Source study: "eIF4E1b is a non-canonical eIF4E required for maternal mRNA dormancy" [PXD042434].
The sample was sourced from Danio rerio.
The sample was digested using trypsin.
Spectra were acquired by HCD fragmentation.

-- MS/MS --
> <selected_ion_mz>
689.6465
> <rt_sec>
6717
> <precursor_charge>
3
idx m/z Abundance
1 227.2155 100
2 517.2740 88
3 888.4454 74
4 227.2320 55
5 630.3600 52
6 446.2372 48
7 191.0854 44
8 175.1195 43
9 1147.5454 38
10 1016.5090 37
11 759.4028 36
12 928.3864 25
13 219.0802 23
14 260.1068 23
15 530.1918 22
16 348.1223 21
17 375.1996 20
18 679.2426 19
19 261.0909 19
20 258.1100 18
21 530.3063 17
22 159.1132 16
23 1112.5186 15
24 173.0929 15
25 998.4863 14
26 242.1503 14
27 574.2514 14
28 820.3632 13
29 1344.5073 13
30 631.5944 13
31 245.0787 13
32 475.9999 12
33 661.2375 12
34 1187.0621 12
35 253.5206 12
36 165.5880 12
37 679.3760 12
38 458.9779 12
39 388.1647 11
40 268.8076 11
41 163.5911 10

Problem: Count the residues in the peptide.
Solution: Length: 18 residues.

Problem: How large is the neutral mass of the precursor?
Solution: It comes to 2065.918 Da, via (m/z − 1.00728) × 3.

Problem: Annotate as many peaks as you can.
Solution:
175.1195,y1
375.1996,y3
446.2372,y4
517.2740,y5
630.3600,y6
759.4028,y7
888.4454,y8
1016.5090,y9
1147.5454,y10
219.0802,b2
348.1223,b3
679.2426,b6
998.4863,y9-H2O
530.1918,b5-H2O
661.2375,b6-H2O
191.0854,a2
242.1503,internal IQ
258.1100,internal QE
260.1068,internal QM
261.0909,internal ME
388.1647,internal QMQ

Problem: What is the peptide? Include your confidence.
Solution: SMEAEMIQMQEELAAAER
ID confidence: almost certain

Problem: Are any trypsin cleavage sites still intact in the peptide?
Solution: There are none.

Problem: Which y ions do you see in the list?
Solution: y1, y3, y4, y5, y6, y7, y8, y9 and y10.